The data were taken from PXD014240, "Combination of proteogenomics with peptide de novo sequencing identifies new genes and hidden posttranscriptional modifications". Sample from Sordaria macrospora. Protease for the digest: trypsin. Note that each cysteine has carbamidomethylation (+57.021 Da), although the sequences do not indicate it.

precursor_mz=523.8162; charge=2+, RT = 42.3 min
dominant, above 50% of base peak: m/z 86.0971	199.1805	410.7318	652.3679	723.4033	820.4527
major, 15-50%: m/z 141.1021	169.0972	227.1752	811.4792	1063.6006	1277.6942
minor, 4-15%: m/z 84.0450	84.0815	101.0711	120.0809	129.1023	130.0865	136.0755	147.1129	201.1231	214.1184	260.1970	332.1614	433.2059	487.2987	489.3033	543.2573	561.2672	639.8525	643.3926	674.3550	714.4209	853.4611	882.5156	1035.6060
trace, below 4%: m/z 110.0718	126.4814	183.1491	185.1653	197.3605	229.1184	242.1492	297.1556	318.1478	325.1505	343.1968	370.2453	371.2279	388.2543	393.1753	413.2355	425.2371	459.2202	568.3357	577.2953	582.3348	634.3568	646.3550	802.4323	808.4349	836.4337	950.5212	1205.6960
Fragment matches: {"147.11": "y1", "260.20": "y2", "388.25": "y3", "489.30": "y4", "652.37": "y5", "723.40": "y6", "820.45": "y7", "410.73": "y7^2", "227.18": "b2", "129.10": "y1-H2O", "130.09": "y1-NH3", "370.25": "y3-H2O", "371.23": "y3-NH3", "634.36": "y5-H2O", "882.52": "b8-H2O", "199.18": "a2", "141.10": "int PA-CO", "169.10": "int PA", "242.15": "int QL", "332.16": "int PAY", "343.20": "int TQL", "393.18": "int YTQ", "433.21": "int PAYT", "561.27": "int PAYTQ", "674.36": "int PAYTQL", "84.05": "immonium Q-NH3", "84.08": "immonium K-NH3", "86.10": "immonium L/I", "101.07": "immonium Q", "136.08": "immonium Y"}
Top candidate: LLPAYTQLK [0.99]
Chemical formula: C50H83N11O13
Monoisotopic mass: 1045.6172 Da
Error: +0.6 ppm
Matched intensity: 75%
Bonds covered: 7 of 8
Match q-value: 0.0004
Source protein: Cwf15/Cwc15 cell cycle control protein (SMACR_06483, A0A8S8ZIW3)
Location: 27-35
Species: Sordaria macrospora